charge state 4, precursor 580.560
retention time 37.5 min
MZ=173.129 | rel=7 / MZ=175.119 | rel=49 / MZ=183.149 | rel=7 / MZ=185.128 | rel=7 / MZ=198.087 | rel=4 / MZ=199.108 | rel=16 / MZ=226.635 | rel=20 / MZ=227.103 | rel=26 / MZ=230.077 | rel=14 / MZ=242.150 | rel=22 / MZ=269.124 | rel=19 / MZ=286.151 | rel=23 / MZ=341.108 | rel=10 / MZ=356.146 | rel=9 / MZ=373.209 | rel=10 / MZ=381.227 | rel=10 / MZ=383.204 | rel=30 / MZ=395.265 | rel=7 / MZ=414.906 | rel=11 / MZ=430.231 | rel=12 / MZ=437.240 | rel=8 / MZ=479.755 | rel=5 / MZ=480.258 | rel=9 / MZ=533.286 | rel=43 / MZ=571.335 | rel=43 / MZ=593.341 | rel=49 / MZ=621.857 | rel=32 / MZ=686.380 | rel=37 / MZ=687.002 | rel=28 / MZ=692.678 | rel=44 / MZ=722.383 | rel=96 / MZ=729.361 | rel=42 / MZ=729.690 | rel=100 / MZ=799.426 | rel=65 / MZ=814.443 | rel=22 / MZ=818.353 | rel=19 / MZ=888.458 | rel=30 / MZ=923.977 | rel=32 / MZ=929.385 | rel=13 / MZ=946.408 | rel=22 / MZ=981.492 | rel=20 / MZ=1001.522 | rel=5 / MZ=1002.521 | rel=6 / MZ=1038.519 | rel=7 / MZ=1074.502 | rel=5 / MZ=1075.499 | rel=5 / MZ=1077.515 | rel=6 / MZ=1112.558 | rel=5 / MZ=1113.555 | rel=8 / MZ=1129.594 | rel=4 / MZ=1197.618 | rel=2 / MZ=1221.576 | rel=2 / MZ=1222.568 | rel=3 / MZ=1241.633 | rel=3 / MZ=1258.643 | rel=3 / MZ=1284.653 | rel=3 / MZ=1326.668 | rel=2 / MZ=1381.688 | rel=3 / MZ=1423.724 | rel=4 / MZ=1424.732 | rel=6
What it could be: {"ERPPIEPEETPPRPSLYRR": "very strong"}
Mods: none
Molecular formula: C102H163N31O31
Intensity explained: 50%
Backbone bonds with an ion: 9 of 18
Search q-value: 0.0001
Protein: Acylglycerol kinase, mitochondrial (Agk, Q9ESW4)
Location: 259-277
Protein's organism: Mus musculus
Measured neutral mass: 2318.211 Da
Peak labels: 175.119 -> y1, 571.335 -> y9²⁺, 381.227 -> y9³⁺, 621.857 -> y10²⁺, 414.906 -> y10³⁺, 686.380 -> y11²⁺, 799.426 -> y13²⁺, 533.286 -> y13³⁺, 286.151 -> b2, 383.204 -> b3, 480.258 -> b4, 593.341 -> b5, 722.383 -> b6, 1077.515 -> b9, 269.124 -> b2-NH3, 199.108 -> internal TP, 227.103 -> internal EP, 356.146 -> internal EPE, 437.240 -> internal PPIE

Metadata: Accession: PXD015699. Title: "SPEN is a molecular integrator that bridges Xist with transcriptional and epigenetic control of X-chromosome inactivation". The biological source of the sample is Mus musculus. Experimental condition: material: nuclear extract; extract: GFP-trap immunoprecipitate. The digest was prepared with trypsin. These are HCD spectra acquired on Q Exactive HF-X.